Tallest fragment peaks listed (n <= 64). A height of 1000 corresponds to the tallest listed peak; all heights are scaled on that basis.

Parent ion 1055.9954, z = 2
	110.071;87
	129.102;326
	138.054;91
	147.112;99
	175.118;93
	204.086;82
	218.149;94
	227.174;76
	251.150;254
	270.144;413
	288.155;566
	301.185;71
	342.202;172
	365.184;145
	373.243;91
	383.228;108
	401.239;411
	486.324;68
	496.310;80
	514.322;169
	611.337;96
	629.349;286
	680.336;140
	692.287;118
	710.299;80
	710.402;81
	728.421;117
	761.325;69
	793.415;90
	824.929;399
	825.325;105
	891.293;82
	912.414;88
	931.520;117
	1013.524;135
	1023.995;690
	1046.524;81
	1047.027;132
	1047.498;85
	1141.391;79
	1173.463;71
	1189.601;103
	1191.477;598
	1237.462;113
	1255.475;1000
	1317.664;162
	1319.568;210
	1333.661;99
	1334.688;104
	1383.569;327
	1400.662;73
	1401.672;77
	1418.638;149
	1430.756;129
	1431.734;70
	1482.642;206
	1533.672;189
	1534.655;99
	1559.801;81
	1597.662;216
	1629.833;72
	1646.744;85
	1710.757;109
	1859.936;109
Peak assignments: 147.112 y1 +K; 218.149 y2 +A; 365.184 y3 +M[Oxidation]; 710.299 y6 +ETD; 825.325 y7 +D; 1255.475 y10 +PW[Dioxidation]D; 1383.569 y11 +K; 692.287 y11²⁺; 1482.642 y12 +V; 1597.662 y13 +D; 1710.757 y14 +L; 912.414 y15²⁺ +L; 288.155 b3 +SSI; 401.239 b4 +L; 514.322 b5 +L; 629.349 b6 +D; 728.421 b7 +V; 129.102 y1-H2O; 301.185 y3-CH4SO; 761.325 y7-CH4SO; 1141.391 y9-NH3; 1191.477 y10-CH4SO; 1237.462 y10-H2O; 1319.568 y11-CH4SO; 1418.638 y12-CH4SO; 1533.672 y13-CH4SO; 1646.744 y14-CH4SO; 270.144 b3-H2O; 383.228 b4-H2O; 496.310 b5-H2O; 611.337 b6-H2O; 710.402 b7-H2O; 373.243 a4; 486.324 a5; 1023.995 p-CH4SO²⁺; 227.174 int(IL); 342.202 int(LLD)
Best hit: SSILLDVKPW[Dioxidation]DDETDM[Oxidation]AK - highly likely
Modified residues: dioxidation on W10 and oxidation on M16
Chemical formula: C90H143N21O35S
Calculated monoisotopic mass: 2109.9776 Da
Mass error: -0.6 ppm
Explained intensity: 72%
Protein match: Elongation factor 1-beta (EEF1B2, P24534)
Position in protein: 140-157
Species: Homo sapiens
Order not shown by the fragments: S1-I3, P9-D11, E13-D15

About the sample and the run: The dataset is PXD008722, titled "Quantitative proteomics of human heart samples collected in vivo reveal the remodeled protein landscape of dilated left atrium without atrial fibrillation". Species of origin: Homo sapiens. Experimental condition: material: right atrium biopsy; clinical group: mitral valve regurgitation; fraction: 10. Peptides were generated by digestion with trypsin. Tandem mass spectra were obtained on Q Exactive by means of HCD fragmentation.